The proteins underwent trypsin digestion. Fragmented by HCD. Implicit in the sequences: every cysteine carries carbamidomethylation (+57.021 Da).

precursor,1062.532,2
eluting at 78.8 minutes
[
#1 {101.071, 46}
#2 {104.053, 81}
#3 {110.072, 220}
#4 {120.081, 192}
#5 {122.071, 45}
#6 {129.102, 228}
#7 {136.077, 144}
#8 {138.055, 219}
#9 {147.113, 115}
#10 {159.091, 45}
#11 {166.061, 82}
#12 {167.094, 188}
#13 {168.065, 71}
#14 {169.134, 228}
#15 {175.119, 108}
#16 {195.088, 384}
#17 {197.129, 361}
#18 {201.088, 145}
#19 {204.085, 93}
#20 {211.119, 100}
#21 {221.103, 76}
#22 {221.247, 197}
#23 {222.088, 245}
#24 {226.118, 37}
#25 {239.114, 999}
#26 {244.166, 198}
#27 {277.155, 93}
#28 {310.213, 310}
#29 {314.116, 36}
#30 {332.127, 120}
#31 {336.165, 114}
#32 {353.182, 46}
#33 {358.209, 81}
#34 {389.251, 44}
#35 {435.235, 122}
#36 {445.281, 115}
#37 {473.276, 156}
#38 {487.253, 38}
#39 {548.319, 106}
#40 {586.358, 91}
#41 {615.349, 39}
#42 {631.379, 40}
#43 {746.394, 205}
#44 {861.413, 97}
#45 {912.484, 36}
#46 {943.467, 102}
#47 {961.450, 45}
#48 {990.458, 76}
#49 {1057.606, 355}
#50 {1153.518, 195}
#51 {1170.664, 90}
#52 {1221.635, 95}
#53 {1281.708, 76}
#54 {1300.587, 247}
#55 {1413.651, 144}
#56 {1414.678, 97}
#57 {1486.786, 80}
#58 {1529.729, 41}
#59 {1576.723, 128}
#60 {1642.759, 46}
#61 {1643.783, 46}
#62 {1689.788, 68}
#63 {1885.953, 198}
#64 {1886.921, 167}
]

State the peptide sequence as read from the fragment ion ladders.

The precursor sits at m/z 1062.532 with charge 2+, so the neutral mass is 2123.049 Da.

In the y series, reading runs from the C-terminus and begins at water plus a proton (19.018):
y1 147.113: +128.095 = K
y2 244.166: +97.053 = P
y3 358.209: +114.043 = N
y4 487.253: +129.044 = E
y5 615.349: +128.096 = K
y6 746.394: +131.045 = M
y7 861.413: +115.019 = D
y8 990.458: +129.045 = E
y9 1153.518: +163.060 = Y
y10 1300.587: +147.069 = F
y12 1576.723: +276.136 = a gap (could be L/I + Y, in either order)
y13 1689.788: +113.065 = L/I
From the end of the y ladder to the whole peptide (MH+): 434.27 = residues left unassigned

Take a proton (1.007) as the start and read the b series from the N-terminus:
b2 239.114: +238.107 = a gap (could be H + T, in either order)
b3 336.165: +97.051 = P
b4 435.235: +99.070 = V
b5 548.319: +113.084 = L/I

Partial sequence: [238.107]PVL[276.136]FYEDMKENPK. Any L could be I.

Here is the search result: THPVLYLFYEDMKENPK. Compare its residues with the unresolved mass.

238.107 = TH (calculated 238.107)
276.136 = YL (calculated 276.147)
Calculated mass 2123.040 Da; observed 2123.049 Da.

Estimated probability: 99%
Matched peaks:
y1 147.113
y2 244.166
y3 358.209
y4 487.253
y5 615.349
y6 746.394
y7 861.413
y8 990.458
y9 1153.518
y10 1300.587
y11 1413.651
y12 1576.723
y13 1689.788
y15 1885.953
y15^2 943.467
b2 239.114
b3 336.165
b4 435.235
b5 548.319
y1-18 129.102
b2-18 221.103
a2 211.119
internal-PV-28 169.134
internal-PV 197.129
internal-LY 277.155
internal-PVL 310.213
internal-PVLY 473.276
internal-PVLYL 586.358
Imm-M 104.053
Imm-H 110.072
Imm-F 120.081
Imm-Y 136.077